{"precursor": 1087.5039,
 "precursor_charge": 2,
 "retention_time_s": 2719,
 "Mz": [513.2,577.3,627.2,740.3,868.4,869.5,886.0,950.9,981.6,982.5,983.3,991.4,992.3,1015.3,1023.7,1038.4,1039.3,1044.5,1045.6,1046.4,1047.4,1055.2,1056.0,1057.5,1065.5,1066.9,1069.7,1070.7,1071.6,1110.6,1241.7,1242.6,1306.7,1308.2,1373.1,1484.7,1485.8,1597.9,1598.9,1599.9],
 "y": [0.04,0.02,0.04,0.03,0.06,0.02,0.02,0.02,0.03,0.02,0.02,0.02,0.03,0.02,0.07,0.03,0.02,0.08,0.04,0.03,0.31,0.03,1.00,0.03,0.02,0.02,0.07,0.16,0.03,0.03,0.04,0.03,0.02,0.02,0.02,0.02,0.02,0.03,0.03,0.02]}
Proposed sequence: KM(ox)EGDLNEMEIQLNHSNR [high, 99%]
Modifications: oxidation on M2
Molecular formula: C87H144N28O33S2
Monoisotopic mass: 2172.9892 Da
Intensity explained: 30%
Bond coverage: 9 of 17
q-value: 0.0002
Assigned peaks: y4 = 513.2 | b5 = 577.3 | y5 = 627.2 | y6 = 740.3 | y7 = 868.4 | y7 isotope = 869.5 | y8 = 981.6 | y17++ = 1023.7 | b9-NH3 = 1047.4 | y9 = 1110.6 | y10 = 1241.7 | y10 isotope = 1242.6 | b11 = 1306.7 | y13 = 1597.9 | y13 isotope = 1598.9

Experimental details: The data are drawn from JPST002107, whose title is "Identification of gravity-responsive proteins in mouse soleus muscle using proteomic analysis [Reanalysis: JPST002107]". The sample was obtained from Mus musculus. The proteins underwent trypsin digestion. Setup: LTQ Orbitrap Elite, CID. Fragment masses are of low resolution, good to about 0.5 m/z.